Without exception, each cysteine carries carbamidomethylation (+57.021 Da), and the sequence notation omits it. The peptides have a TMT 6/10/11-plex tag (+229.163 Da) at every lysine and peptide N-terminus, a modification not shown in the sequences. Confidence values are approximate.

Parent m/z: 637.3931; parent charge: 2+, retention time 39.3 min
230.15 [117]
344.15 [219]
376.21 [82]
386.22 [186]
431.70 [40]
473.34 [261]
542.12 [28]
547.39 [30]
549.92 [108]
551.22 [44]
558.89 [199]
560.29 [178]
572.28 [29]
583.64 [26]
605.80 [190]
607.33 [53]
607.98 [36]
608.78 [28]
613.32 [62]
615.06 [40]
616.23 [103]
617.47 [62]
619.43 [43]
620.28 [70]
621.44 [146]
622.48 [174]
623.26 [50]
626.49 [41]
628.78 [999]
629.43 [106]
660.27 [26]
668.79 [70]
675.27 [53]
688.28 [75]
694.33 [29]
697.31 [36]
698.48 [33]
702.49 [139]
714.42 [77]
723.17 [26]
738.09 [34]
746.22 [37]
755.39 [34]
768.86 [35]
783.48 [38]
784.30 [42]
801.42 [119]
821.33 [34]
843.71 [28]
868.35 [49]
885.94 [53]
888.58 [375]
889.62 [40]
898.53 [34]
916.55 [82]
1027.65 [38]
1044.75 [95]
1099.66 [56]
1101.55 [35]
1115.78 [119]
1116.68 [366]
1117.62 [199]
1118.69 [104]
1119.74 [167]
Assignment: RWAASPK
Conf.: 0.95
Not ruled out: n/a
Chemical formula: C53[13C]8H98N14[15N]2O13 | Calculated monoisotopic mass: 1272.7708 Da | Matched intensity: 41% | Cleavages seen: 5 of 6 | Neutral mass: 1272.772 Da
Annotation: 376.21 is y1; 386.22 is b1; 473.34 is y2; 560.29 is y3; 572.28 is b2; 613.32 is y4-H2O; 626.49 is b3-NH3; 628.78 is parent-H2O(2+); 697.31 is b4-NH3; 702.49 is y5; 714.42 is b4; 783.48 is b5-H2O; 801.42 is b5; 888.58 is y6; 889.62 is y6 13C; 898.53 is b6

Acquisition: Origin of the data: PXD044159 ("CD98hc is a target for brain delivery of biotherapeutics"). Species: Homo sapiens. Digest: trypsin. The fragmentation method was CID, and the measurements were made on Orbitrap Fusion. Low-resolution MS/MS; allow 0.5 m/z on fragment masses.